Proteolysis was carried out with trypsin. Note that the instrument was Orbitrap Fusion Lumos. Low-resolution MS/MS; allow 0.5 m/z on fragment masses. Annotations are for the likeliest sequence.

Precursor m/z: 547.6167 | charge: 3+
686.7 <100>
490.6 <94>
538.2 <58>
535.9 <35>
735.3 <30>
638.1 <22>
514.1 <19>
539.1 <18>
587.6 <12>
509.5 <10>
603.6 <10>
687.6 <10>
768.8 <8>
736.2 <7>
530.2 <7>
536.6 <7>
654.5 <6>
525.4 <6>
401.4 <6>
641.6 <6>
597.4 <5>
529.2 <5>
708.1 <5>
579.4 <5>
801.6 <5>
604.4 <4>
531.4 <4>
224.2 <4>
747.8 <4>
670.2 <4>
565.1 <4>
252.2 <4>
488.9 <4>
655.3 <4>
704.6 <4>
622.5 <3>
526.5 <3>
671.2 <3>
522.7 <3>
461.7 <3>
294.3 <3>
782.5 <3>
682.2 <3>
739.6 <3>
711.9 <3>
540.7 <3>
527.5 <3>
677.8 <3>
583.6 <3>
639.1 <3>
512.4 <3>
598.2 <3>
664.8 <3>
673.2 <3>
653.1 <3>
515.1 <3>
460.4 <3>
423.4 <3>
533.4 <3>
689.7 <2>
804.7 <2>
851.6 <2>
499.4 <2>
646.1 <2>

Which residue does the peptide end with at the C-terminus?
Lysine, written K.

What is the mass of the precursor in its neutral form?
(m/z − 1.00728) × 3 = 1639.828 Da.

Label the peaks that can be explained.
686.7 y_12 2+
490.6 y_13 3+
735.3 y_13 2+
638.1 y_11 2+
514.1 y_9 2+
587.6 y_10 2+
509.5 y_14 3+ or b_10-NH3 2+

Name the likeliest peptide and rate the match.
DGPPTFPKPPMTIDK (0.99)

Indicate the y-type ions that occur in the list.
y9, y10, y11, y12 and y13.

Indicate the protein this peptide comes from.
Ribulose bisphosphate carboxylase/oxygenase activase, chloroplastic (SELMODRAFT_95817, D8RKY8), residues 321 to 335; the same sequence is also encoded elsewhere (other genes: 1).